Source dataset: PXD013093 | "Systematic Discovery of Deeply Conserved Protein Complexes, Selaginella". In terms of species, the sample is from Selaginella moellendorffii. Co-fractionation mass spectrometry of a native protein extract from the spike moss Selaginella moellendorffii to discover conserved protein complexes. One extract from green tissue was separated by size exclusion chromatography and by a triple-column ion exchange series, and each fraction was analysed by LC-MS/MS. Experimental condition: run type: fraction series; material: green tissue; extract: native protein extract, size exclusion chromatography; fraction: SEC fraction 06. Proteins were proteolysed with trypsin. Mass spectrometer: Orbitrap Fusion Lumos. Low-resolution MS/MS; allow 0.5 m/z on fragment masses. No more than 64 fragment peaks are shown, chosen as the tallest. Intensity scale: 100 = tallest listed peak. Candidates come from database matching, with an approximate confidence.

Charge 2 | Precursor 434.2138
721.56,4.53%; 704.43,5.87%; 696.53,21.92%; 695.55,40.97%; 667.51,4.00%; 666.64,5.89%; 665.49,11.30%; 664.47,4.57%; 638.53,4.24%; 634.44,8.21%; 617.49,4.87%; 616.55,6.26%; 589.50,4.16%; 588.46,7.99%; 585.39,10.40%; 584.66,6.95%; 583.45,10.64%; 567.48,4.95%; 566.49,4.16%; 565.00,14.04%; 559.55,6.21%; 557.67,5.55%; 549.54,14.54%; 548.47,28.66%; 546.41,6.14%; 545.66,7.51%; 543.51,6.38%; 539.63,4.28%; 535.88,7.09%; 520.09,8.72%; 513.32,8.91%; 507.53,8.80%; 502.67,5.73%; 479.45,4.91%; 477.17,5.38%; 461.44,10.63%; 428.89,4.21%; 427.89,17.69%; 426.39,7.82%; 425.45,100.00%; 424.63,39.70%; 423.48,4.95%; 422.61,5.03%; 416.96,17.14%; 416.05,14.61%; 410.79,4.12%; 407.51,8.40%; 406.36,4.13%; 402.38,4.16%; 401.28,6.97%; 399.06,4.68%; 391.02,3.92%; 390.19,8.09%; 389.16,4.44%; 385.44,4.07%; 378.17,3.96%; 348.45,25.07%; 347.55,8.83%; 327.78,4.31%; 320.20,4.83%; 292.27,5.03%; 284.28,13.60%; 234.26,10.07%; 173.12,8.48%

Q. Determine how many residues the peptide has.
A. Residues: 8.

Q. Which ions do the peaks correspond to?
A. {"234.26": "y2+ +SK", "461.44": "y4+ +NL", "548.47": "y5+ +S", "695.55": "y6+ +F", "348.45": "y6++", "173.12": "b2+ +GD", "320.20": "b3+ +F", "634.44": "b6+ +SNL", "721.56": "b7+ +S", "704.43": "b7-NH3+", "292.27": "a3+", "425.45": "precursor-H2O++", "696.53": "y6+ 13C"}

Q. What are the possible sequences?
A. GDFSNLSK [99%]

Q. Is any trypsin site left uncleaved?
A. No, none.

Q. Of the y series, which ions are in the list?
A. y2, y4, y5 and y6.

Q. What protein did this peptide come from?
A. LIM zinc-binding domain-containing protein (SELMODRAFT_143123, D8R0Z1), residues 170 to 177.

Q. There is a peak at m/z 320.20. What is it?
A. The peak at m/z 320.20 is the ion b3+, which here means the first 3 residues (GDF), charge 1+.